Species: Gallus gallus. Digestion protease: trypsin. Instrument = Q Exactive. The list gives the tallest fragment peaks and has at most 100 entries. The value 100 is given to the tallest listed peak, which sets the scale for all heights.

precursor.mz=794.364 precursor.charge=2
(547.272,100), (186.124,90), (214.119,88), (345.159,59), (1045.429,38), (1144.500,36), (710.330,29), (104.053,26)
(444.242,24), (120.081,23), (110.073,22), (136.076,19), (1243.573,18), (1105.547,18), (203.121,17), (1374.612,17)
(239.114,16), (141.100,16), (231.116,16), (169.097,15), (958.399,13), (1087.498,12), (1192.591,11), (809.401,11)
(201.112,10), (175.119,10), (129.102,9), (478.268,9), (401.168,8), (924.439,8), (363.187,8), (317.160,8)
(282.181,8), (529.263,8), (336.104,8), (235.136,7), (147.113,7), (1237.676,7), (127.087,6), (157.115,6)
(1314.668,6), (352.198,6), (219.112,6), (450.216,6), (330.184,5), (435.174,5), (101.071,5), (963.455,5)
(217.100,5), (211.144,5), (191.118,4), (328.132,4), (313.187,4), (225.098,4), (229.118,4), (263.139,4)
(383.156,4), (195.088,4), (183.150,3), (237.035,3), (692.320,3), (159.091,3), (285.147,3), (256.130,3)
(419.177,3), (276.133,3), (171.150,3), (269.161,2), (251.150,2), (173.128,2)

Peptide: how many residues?
Peptide length = 14 residues.

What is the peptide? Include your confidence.
NVMVVSC[Methylthio]VYPSSEK
Match confidence: 99%

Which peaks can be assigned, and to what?
104.053: imm(M), 129.102: y1-H2O, 136.076: imm(Y), 147.113: y1, 186.124: a2, 203.121: int(VM-CO), 214.119: b2, 231.116: int(VM), 237.035: int(SC[Methylthio]), 263.139: int(VY), 317.160: a3, 328.132: b3-NH3, 330.184: int(VMV), 336.104: int(VSC[Methylthio]), 345.159: b3, 363.187: y3, 401.168: int(PSSE), 435.174: int(VVSC[Methylthio]), 450.216: y4, 529.263: y5-H2O, 547.272: y5, 692.320: y6-H2O, 710.330: y6, 809.401: y7, 958.399: y8, 1045.429: y9, 1144.500: y10, 1243.573: y11, 1374.612: y12

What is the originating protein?
Serine/threonine-protein phosphatase 4 regulatory subunit 2 (PPP4R2, Q5ZMU6), residues 128 to 141.